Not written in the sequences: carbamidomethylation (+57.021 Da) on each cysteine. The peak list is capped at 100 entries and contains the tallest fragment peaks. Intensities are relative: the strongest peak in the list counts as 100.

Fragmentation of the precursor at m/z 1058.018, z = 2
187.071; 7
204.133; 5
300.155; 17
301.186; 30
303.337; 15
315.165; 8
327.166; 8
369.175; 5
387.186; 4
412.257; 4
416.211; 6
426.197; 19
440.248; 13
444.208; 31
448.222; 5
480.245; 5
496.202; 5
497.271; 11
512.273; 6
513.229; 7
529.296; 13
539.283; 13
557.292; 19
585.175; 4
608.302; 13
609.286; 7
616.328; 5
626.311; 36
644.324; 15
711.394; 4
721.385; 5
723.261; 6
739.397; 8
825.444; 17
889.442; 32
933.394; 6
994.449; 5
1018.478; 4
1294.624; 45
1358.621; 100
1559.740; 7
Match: SGLGEISIPENEPGSSIM[Oxidation]PGK
Confidence in the match: 65%
Lower-ranked matches: SGLGELSIPENEPGSSIM[Oxidation]PGK (prob. 30%)
The I/L forms fit the peaks equally well.
Precursor neutral mass: 2114.021 Da
Assigned peaks for the first candidate: y2 at 204.133, y3 at 301.186, y4 at 448.222, y9 at 889.442, y10 at 1018.478, y13 at 1358.621, b4 at 315.165, b5 at 444.208, b6 at 557.292, b7 at 644.324, y9-CH4SO at 825.444, y13-CH4SO at 1294.624, b5-H2O at 426.197, b6-H2O at 539.283, b7-H2O at 626.311, b8-H2O at 739.397, a5 at 416.211, a6 at 529.296, a7 at 616.328, int GE at 187.071, int LGE at 300.155, int GEIS at 387.186

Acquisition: Proteins were subjected to digestion with trypsin. Data acquired on Q Exactive HF.